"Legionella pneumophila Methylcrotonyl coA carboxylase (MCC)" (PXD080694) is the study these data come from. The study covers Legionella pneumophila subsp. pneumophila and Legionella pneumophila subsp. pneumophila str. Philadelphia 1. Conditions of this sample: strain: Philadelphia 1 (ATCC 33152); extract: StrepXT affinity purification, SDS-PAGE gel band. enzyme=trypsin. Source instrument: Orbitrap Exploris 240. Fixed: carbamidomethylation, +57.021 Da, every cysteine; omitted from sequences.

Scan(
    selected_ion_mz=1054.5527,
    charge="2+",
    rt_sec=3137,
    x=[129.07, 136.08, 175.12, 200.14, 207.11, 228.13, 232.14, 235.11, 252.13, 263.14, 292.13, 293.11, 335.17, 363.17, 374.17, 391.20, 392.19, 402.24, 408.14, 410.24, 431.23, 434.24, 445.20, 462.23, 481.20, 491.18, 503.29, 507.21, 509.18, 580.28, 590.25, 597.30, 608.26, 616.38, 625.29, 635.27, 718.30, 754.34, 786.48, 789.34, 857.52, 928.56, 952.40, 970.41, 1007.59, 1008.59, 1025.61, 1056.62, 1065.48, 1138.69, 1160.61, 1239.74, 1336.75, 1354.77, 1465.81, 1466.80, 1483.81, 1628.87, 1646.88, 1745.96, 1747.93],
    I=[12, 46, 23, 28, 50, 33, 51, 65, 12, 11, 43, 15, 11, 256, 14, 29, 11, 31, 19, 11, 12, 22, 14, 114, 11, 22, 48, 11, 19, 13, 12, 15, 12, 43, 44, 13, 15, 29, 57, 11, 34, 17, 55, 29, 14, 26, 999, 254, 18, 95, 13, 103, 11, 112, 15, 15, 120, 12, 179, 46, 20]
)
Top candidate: AYQVYEDTIPAAGIITGIGR
Confidence: 99%
Not ruled out: none close
Modified residues: none
Elemental formula: C95H150N24O30
Theoretical neutral mass: 2107.0950 Da
Explained intensity: 85%
Backbone bonds with an ion: 16 of 19
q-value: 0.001
Measured neutral mass: 2107.091 Da
Residues the ladder does not order: A1-Y2, G13-I14, G17-I18
Fragment assignments: 129.07 (internal AG), 136.08 (imm. Y), 175.12 (y1), 200.14 (internal QV-CO), 207.11 (a2), 228.13 (internal QV), 232.14 (y2), 235.11 (b2), 263.14 (internal VY), 292.13 (internal YQ), 335.17 (a3), 363.17 (b3), 391.20 (internal YQV), 402.24 (y4), 408.14 (internal YED), 410.24 (internal PAAGI), 434.24 (a4), 445.20 (b4-NH3), 462.23 (b4), 503.29 (y5), 507.21 (internal VYED), 509.18 (internal YEDT), 597.30 (a5), 616.38 (y6), 625.29 (b5), 754.34 (b6), 786.48 (y8), 857.52 (y9), 928.56 (y10), 952.40 (b8-H2O), 970.41 (b8), 1007.59 (y11-H2O), 1008.59 (y11-NH3), 1025.61 (y11), 1065.48 (b9-H2O), 1138.69 (y12), 1239.74 (y13), 1336.75 (y14-H2O), 1354.77 (y14), 1483.81 (y15), 1628.87 (y16-H2O), 1646.88 (y16)